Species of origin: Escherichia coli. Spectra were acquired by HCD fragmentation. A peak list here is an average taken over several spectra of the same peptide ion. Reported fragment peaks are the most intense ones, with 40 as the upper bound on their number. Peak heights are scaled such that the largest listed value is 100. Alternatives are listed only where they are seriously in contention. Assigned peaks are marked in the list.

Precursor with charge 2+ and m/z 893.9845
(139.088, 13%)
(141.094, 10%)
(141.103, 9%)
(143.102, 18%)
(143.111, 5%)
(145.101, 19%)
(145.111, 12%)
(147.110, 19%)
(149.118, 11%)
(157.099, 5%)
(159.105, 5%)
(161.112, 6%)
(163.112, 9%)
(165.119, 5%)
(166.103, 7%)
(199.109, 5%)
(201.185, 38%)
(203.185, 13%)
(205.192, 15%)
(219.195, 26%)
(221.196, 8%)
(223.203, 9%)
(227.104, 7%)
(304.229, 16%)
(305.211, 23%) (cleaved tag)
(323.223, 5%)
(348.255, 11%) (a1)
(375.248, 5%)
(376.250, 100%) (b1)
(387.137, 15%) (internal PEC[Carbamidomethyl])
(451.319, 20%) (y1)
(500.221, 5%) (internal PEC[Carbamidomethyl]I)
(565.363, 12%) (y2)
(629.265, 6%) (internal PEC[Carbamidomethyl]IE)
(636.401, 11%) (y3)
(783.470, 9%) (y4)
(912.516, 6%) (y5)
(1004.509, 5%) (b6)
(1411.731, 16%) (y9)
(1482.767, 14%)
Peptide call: [iTRAQ8plex]-APEC[Carbamidomethyl]IEFANK[iTRAQ8plex]
Est. probability: 99%
Modified residues: an iTRAQ 8-plex tag on the N-terminus, carbamidomethylation on C4 and an iTRAQ 8-plex tag on K10
Calculated monoisotopic mass: 1785.9545 Da
Matched intensity: 43%
Backbone bonds with an ion: 6 of 9
Species: Escherichia coli
Residues whose order the peaks leave open: P2-I5